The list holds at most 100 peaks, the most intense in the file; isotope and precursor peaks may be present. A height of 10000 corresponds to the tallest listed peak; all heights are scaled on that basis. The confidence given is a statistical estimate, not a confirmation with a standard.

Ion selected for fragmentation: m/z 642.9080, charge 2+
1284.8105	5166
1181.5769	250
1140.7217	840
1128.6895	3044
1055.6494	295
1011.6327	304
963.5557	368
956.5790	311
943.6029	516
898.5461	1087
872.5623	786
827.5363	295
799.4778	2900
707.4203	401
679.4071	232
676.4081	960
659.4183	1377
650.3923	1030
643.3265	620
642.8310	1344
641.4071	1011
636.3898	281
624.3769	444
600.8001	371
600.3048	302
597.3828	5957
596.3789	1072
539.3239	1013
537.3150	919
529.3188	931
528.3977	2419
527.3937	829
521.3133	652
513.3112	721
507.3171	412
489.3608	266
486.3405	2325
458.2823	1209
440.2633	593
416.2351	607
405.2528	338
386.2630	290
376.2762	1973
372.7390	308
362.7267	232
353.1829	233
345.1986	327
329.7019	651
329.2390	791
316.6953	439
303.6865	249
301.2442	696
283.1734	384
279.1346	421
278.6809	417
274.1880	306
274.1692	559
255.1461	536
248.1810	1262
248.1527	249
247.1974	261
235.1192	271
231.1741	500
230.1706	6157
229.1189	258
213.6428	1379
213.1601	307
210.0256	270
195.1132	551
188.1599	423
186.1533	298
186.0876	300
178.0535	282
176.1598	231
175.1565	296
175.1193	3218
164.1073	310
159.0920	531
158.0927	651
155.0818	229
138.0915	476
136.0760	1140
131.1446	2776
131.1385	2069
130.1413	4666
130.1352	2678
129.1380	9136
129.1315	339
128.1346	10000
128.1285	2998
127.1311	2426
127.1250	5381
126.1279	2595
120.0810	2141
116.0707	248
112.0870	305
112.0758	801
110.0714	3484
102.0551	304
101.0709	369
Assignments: 175.1193 y1 +R, 274.1880 y2 +V, 486.3405 y4 +VI, 827.5363 y7 +ILD, 956.5790 y8 +E, 329.2390 b1 +[TMT6plex]-V, 458.2823 b2 +E, 799.4778 b5 +ILD, 898.5461 b6 +V, 1011.6327 b7 +I, 158.0927 y1-NH3, 301.2442 a1, 1284.8105 precursor, 102.0551 imm. E, 112.0870 imm. R-NH3, 230.1706 whole tag, 126.1279 reporter, 127.1250 reporter, 127.1311 reporter, 128.1285 reporter, 128.1346 reporter, 129.1315 reporter, 129.1380 reporter, 130.1352 reporter, 130.1413 reporter, 131.1385 reporter, 131.1446 reporter, 231.1741 whole tag iso1
Sequence: [TMT6plex]-VEILDVIVR [99%]
Mods: a TMT 6/10/11-plex tag on the N-terminus; Calculated monoisotopic mass: 1283.8016 Da; Mass error: -0.1 ppm; Bond coverage: 6 of 8; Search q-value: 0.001; From protein: Isoleucine--tRNA ligase, mitochondrial (IARS2, Q9NSE4); Residues: 824-832; Protein's organism: Homo sapiens; Neutral mass: 1283.801 Da; Order not shown by the fragments: I3-D5

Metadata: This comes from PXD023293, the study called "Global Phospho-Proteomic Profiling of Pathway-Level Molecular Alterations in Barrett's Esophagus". Taxon: Homo sapiens. The sample: material: esophageal biopsy; multiplexed: Barrett's esophagus, paired adjacent normal and non-Barrett's control biopsies. The protease used was trypsin. MS used: Q Exactive HF-X. These are deconvoluted peaks, so an ion of higher charge, the precursor included, can appear at its 1+ m/z.